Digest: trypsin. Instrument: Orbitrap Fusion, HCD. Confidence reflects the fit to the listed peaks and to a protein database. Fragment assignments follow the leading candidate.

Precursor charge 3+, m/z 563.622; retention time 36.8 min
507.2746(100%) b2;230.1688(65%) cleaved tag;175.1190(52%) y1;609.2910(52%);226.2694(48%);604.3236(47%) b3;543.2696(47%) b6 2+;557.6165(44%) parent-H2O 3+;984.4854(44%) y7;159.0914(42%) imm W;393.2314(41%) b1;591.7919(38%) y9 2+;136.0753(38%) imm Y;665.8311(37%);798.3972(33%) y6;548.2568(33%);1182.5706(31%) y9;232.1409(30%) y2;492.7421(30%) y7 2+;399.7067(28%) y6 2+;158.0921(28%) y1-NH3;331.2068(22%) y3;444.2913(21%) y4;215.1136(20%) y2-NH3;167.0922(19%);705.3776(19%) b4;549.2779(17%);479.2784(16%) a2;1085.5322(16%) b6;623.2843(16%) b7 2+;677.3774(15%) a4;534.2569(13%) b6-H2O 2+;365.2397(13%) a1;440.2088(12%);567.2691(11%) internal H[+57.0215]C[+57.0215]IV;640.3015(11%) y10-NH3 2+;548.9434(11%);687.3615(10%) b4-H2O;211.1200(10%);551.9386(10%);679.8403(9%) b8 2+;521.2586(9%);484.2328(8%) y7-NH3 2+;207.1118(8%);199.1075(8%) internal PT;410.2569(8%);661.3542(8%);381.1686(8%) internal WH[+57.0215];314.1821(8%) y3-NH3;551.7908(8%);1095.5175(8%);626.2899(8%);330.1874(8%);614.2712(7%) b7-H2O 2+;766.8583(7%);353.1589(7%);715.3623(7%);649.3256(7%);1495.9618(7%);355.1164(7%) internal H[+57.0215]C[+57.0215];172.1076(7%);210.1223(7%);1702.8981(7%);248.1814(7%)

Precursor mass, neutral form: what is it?
1687.844 Da, calculated as (m/z − 1.00728) × 3.

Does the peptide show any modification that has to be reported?
Yes, list a TMT 6/10/11-plex tag on the N-terminus, carbamidomethylation on H6 and carbamidomethylation on C7.

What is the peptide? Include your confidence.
{"[+229.1629]-YNPTWH[+57.0215]C[+57.0215]IVGR": "90%"}

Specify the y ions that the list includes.
y1, y2, y3, y4, y6, y7 and y9.